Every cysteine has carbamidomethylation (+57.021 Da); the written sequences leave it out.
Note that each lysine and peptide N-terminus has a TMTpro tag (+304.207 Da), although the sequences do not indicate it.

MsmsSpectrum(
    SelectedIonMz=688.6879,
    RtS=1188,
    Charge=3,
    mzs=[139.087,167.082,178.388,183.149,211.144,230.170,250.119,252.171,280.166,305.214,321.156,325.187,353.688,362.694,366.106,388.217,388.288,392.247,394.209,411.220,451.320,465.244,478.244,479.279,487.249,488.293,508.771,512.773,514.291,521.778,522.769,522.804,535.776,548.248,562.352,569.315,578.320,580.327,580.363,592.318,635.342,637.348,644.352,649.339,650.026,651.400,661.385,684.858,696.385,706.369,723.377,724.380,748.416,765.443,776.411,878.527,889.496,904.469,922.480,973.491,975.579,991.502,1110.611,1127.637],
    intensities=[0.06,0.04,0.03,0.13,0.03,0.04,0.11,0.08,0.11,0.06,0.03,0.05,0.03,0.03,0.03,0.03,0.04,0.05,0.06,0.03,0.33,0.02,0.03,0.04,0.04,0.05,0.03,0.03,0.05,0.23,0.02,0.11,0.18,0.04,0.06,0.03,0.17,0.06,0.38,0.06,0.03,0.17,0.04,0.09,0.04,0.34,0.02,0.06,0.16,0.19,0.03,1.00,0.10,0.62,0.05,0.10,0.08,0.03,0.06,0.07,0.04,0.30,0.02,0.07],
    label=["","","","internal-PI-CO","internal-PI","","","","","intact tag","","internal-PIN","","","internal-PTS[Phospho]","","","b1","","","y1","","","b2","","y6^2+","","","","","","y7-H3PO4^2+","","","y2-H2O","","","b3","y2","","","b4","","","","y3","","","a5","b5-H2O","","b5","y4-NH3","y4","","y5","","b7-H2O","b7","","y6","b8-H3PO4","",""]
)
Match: SSTGSPTS[Phospho]PINAEK
Certainty: very high, 98%
PTMs: phosphorylation on S8; Formula: C72[13C]14H145N18[15N]4O33P; Precursor mass error: -0.7 ppm; Explained intensity: 66%; Bond coverage: 12 of 13; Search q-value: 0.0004; Residues the ladder does not order: P6-T7

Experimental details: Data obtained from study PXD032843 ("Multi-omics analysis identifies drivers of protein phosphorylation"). Species sampled: Mus musculus. The sample: strain: Collaborative Cross strains (mixed in multiplex); material: kidney; treatment: fasted 6 hours; extract: Fe-NTA phosphopeptide enrichment; multiplexed samples: male and female mice of 58 Collaborative Cross strains plus pooled reference. For digestion, trypsin was used. Acquired with HCD fragmentation.